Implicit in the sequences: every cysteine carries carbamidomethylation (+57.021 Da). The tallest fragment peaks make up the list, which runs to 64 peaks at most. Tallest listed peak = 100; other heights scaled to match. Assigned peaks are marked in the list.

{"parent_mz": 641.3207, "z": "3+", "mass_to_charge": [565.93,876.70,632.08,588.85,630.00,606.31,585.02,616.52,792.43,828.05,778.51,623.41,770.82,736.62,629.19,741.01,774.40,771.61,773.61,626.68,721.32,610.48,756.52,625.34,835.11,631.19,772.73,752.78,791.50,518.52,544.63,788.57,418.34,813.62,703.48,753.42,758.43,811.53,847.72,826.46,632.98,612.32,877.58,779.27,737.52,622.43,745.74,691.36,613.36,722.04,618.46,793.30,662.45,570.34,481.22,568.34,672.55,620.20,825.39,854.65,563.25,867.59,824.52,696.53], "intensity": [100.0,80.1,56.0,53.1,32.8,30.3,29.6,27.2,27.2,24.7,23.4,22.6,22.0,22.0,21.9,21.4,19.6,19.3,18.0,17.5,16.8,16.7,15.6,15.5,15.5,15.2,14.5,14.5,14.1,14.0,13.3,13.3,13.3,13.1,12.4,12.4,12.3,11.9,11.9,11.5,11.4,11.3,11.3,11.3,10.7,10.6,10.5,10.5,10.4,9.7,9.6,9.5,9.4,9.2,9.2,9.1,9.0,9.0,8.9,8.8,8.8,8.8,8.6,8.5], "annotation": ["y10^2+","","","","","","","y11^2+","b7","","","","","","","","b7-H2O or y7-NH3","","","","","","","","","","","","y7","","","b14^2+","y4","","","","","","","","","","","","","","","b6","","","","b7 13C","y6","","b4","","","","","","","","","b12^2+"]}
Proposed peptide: YSETPITPELEMLAAEK
Reliability: very high, 99%
PTMs: none
Formula: C85H136N18O30S
Monoisotopic mass: 1920.9390 Da
Error: +0.6 ppm
Share of listed intensity explained: 22%
Order not shown by the fragments: Y1-T4, P5-I6, P8-L10, A15-K17

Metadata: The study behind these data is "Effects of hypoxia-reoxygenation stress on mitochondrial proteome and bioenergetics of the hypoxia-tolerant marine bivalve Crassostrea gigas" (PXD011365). Sample organism: Magallana gigas. Recorded for this sample: material: gill mitochondria; extract: phosphoprotein-enriched mitochondrial proteins. The proteins had been digested by trypsin. Fragment m/z values are accurate only to about 0.5.